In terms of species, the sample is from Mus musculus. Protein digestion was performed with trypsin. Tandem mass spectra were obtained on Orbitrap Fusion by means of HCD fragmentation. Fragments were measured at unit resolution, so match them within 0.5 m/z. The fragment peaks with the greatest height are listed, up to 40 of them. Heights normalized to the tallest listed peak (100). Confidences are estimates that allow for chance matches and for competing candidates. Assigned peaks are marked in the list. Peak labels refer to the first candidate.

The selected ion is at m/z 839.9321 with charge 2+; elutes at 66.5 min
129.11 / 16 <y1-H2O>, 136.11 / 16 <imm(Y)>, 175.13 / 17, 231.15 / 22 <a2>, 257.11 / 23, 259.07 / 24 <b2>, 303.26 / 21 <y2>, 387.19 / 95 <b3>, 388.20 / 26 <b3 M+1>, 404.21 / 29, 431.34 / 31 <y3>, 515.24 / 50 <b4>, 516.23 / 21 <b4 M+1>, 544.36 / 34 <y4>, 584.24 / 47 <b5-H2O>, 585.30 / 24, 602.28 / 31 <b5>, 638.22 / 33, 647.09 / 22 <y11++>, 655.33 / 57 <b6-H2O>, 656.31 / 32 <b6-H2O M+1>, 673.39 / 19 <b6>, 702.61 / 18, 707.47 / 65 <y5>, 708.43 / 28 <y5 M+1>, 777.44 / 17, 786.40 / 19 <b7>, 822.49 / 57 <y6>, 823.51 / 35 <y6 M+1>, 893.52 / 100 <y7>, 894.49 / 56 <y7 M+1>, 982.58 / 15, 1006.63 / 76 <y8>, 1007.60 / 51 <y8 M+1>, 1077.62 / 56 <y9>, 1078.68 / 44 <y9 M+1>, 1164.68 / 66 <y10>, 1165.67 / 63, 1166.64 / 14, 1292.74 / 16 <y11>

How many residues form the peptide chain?
Its length is 14 residues.

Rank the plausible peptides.
[Gln->pyro-Glu]-QFQQSALADYIQRK
Estimated probability: 99%

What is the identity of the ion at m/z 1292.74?
That peak, m/z 1292.74, is y11: the last 11 residues (QSALADYIQRK), charge 1+.

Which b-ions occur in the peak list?
b2, b3, b4, b5, b6 and b7.

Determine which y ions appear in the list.
y2, y3, y4, y5, y6, y7, y8, y9, y10 and y11.

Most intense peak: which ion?
The peak at m/z 893.52 comes from y7, that is, the last 7 residues (ADYIQRK), charge 1+.